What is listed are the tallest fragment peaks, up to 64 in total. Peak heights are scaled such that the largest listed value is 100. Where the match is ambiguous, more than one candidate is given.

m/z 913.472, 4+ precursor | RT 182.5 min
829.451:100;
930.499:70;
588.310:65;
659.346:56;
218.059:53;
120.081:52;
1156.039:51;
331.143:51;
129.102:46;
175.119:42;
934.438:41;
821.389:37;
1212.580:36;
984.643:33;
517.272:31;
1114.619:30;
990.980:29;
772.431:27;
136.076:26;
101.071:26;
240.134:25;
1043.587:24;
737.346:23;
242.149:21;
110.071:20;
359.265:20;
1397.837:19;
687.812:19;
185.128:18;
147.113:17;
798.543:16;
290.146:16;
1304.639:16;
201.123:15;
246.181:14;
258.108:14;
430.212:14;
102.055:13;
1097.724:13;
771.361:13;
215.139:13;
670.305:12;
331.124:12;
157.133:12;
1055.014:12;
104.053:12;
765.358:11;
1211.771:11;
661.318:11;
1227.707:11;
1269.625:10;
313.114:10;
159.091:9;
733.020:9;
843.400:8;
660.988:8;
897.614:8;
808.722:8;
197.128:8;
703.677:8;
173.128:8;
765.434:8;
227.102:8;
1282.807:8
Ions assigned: 829.451 (y8); 930.499 (y9); 588.310 (y5); 659.346 (y6); 120.081 (immonium F); 1156.039 (b20^2); 175.119 (y1); 934.438 (b16^2); 821.389 (b14^2); 1212.580 (b21^2); 517.272 (y4); 1114.619 (y11); 990.980 (b17^2); 772.431 (y7); 101.071 (immonium Q); 1043.587 (y10); 737.346 (b12^2); 242.149 (int. LQ); 110.071 (immonium H); 687.812 (b11^2); 185.128 (int. IA); 290.146 (y2); 1304.639 (b23^2); 102.055 (immonium E); 215.139 (int. IT); 670.305 (int. PELQSD); 331.124 (int. QSD); 157.133 (int. IA-CO); 1055.014 (b18^2); 104.053 (immonium M); 661.318 (b17^3 13C); 1227.707 (y12); 313.114 (int. QSD-H2O); 660.988 (b17^3); 808.722 (b21^3); 197.128 (int. VP); 703.677 (b18^3); 227.102 (int. PE)
Proposed sequence: KMMDEFEVNIHVPAPELQSDIIAITGLAANLDR - firm
Mods: none
Species: Homo sapiens
Measured neutral mass: 3649.859 Da
Order not fixed by the main ion series: K1-H11, P13-A14, P15-E16, S19-D20, N30-L31

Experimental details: The sample was obtained from Homo sapiens. Recorded for this sample: method: strong cation exchange fractionation; extract: strong cation exchange peptide fraction; fraction: SCX fraction 2. Enzyme used for proteolysis: trypsin. The data were collected using HCD fragmentation.